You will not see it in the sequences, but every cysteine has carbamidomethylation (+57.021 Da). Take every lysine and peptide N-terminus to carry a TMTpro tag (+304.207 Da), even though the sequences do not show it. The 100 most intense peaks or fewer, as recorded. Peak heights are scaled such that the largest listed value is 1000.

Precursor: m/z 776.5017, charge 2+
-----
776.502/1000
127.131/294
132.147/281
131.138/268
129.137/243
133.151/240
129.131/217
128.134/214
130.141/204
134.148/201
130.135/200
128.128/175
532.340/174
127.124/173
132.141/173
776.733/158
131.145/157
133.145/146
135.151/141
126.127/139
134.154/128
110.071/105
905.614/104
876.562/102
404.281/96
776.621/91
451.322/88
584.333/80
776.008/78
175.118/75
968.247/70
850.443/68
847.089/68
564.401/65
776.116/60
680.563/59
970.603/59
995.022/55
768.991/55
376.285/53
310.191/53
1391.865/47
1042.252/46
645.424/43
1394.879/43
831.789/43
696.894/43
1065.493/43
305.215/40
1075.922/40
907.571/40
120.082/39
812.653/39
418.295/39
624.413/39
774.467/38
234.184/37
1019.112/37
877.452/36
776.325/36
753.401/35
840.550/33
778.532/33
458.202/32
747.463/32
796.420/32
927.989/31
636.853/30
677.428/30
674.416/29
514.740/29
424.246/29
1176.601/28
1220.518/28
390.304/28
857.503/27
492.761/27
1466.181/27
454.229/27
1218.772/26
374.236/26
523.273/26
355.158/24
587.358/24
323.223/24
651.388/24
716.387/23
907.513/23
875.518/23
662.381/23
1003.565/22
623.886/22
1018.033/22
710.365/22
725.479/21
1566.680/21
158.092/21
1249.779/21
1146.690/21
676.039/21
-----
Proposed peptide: VQLETIIK
Estimated confidence: very strong, 99%
Elemental formula: C59[13C]14H128N12[15N]4O19 | Matched intensity: 65% | Protein: Epidermal growth factor receptor substrate 15-like 1 (EPS15L1, Q9UBC2) | Location: 524-531 | Taxon: Homo sapiens | Precursor neutral mass: 1550.989 Da | Residues whose order the peaks leave open: none
Fragment annotation: tag reporter 126.127; tag reporter 127.124; tag reporter 127.131; tag reporter 128.128; tag reporter 128.134; tag reporter 129.131; tag reporter 129.137; tag reporter 130.135; tag reporter 130.141; tag reporter 131.138; tag reporter 131.145; tag reporter 132.141; tag reporter 132.147; tag reporter 133.145; tag reporter 133.151; tag reporter 134.148; tag reporter 134.154; tag reporter 135.151; whole tag 305.215; a1 376.285; b1 404.281; y1 451.322; b2 532.340; y2 564.401; b3 645.424; b4 774.467; p++ 776.502; y4 778.532; b5-H2O 857.503; b5 875.518; y5 907.571

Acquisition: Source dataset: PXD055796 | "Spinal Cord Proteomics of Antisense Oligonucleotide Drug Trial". Sample: Homo sapiens. Conditions of this sample: run type: fraction series; material: spinal cord tissue; extract: high-pH reversed-phase peptide fraction; fraction: 23. Cleaved with trypsin. Acquisition: HCD on Orbitrap Astral.